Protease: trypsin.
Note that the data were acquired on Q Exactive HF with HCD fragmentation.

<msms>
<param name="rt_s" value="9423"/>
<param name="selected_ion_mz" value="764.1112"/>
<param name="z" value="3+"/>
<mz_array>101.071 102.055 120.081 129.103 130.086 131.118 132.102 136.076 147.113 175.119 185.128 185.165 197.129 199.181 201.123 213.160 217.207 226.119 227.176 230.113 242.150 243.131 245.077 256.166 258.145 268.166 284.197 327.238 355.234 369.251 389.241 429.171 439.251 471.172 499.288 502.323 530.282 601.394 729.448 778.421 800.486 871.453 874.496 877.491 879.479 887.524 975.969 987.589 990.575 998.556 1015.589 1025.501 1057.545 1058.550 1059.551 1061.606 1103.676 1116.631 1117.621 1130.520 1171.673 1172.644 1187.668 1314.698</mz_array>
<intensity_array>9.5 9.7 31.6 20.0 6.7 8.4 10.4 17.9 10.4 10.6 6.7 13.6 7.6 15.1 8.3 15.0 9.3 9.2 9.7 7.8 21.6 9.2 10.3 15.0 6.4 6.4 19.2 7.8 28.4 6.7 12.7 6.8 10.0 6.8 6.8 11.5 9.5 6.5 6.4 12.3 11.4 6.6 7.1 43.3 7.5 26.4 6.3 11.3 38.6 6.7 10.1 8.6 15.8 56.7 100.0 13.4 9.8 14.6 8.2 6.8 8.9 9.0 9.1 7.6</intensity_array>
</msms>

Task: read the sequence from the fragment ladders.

The precursor appears at m/z 764.1112 with charge 3+; its neutral mass is 2289.312 Da.

The y-ion series, read from the C-terminus, with a start of 19.018 (water plus a proton):
y1 147.113: +128.095 = K
y3 389.241: +242.128 = a gap (could be E + L/I, or K + N, in either order)
y4 502.323: +113.082 = L/I
y5 601.394: +99.071 = V
y6 729.448: +128.054 = Q
y7 800.486: +71.038 = A
y8 887.524: +87.038 = S
y9 1015.589: +128.065 = Q
y10 1116.631: +101.042 = T
y11 1187.668: +71.037 = A
From the last y ion up to MH+: 1102.65 = residues left unassigned

b ions, from the N-terminus, starting at a proton (1.007):
b2 227.176: +226.169 = tentatively L/I + L/I
b? 778.421: +551.245 = residues left unassigned
b? 877.491: +99.070 = V
b? 990.575: +113.084 = L/I

From b 990.575, y 1187.668 and the neutral mass: 113.08 = L/I

Partial sequence: [gap 226.169][gap 551.245]VLLATQSAQVL[gap 242.128]K. Each L may be isoleucine.

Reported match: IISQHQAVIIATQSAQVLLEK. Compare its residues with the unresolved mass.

II accounts for the 226.169 gap (calc. 226.168).
SQHQA accounts for the 551.245 gap (calc. 551.245).
LE accounts for the 242.128 gap (calc. 242.127).
Calculated mass 2289.306 Da; observed 2289.312 Da.

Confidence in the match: very strong
Fragment assignments:
ion	m/z
Imm-Q	101.071
Imm-E	102.055
y1-H2O	129.103
y1-NH3	130.086
y1	147.113
a2	199.181
b2	227.176
y2-H2O	258.145
internal AVI	284.197
y3	389.241
b8^2	439.251
y9-H2O^2	499.288
y4	502.323
y5	601.394
y6	729.448
b7	778.421
y7	800.486
b8	877.491
y8	887.524
b9	990.575
y9-NH3	998.556
y9	1015.589
y10	1116.631
y11	1187.668